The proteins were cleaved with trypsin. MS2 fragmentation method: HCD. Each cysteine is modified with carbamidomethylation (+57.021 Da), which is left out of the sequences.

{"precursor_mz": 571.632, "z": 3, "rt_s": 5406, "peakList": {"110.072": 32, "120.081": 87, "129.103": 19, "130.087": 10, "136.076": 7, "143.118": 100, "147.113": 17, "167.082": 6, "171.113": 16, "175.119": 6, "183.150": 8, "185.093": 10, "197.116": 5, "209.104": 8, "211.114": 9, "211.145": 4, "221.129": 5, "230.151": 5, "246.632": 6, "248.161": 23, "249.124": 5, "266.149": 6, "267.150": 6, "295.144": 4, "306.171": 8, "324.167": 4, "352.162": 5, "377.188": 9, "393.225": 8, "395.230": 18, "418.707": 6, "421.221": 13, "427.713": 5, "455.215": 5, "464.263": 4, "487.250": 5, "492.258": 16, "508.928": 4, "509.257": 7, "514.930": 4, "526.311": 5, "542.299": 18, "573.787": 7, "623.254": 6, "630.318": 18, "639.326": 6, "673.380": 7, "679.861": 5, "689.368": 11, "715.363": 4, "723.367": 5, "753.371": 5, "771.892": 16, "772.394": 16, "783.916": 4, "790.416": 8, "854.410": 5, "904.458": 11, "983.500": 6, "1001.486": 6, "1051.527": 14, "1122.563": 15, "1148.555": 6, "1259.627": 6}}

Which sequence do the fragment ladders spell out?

The precursor, m/z 571.632 with charge state 3+, has neutral mass 1711.874 Da.

y-ion ladder, read starting at the C-terminus, from H2O plus a proton (19.018):
y1 147.113: +128.095 = K
y2 248.161: +101.048 = T
y3 395.230: +147.069 = F
y4 542.299: +147.069 = F
y5 689.368: +147.069 = F
y6 790.416: +101.048 = T
y7 904.458: +114.042 = N
y8 1051.527: +147.069 = F
y9 1122.563: +71.036 = A
y10 1259.627: +137.064 = H
Interval from the last y ion to the full peptide (MH+): 453.25 = an unresolved gap

Partial sequence: <gap 453.25>HAFNTFFFTK.

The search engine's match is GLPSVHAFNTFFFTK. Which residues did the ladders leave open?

The gap of 453.25 is GLPSV, calculated 453.259.
Its calculated mass is 1711.872 Da, and the precursor gives 1711.874.

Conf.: 99%
Fragment matches:
* 110.072 = H immonium
* 120.081 = F immonium
* 129.103 = y1-H2O
* 130.087 = y1-NH3
* 143.118 = a2
* 147.113 = y1
* 167.082 = int(PS-H2O)
* 171.113 = b2
* 183.150 = int(LP-CO)
* 185.093 = int(PS)
* 209.104 = int(HA)
* 211.145 = int(LP)
* 221.129 = int(TF-CO)
* 230.151 = y2-H2O
* 248.161 = y2
* 249.124 = int(TF)
* 267.150 = int(FF-CO)
* 295.144 = int(FF)
* 324.167 = int(SVH)
* 395.230 = y3
* 421.221 = int(PSVH)
* 492.258 = int(PSVHA)
* 514.930 = y13+++
* 542.299 = y4
* 630.318 = y10++
* 639.326 = int(PSVHAF)
* 689.368 = y5
* 723.367 = y12++
* 771.892 = y13++
* 772.394 = y13++ iso1
* 790.416 = y6
* 904.458 = y7
* 1051.527 = y8
* 1122.563 = y9
* 1259.627 = y10